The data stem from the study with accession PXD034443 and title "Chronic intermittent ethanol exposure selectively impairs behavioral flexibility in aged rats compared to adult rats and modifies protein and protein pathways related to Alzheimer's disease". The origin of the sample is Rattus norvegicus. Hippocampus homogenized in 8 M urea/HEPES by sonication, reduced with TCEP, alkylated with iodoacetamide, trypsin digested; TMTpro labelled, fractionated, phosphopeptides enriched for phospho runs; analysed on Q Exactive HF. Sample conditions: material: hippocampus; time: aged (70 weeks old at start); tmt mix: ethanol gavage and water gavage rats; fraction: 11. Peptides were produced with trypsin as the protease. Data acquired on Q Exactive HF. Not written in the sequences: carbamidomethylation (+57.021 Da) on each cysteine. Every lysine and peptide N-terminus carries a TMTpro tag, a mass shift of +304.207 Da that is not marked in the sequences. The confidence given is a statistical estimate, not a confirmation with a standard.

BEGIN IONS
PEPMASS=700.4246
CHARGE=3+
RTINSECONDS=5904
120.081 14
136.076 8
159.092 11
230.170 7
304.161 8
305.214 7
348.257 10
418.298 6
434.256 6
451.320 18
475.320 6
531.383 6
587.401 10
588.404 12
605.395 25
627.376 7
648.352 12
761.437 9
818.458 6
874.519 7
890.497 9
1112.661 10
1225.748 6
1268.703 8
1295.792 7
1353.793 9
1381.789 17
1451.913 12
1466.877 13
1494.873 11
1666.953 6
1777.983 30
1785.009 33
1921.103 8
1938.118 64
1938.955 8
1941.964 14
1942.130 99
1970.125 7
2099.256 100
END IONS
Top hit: unknown
Precursor neutral mass: 2098.252 Da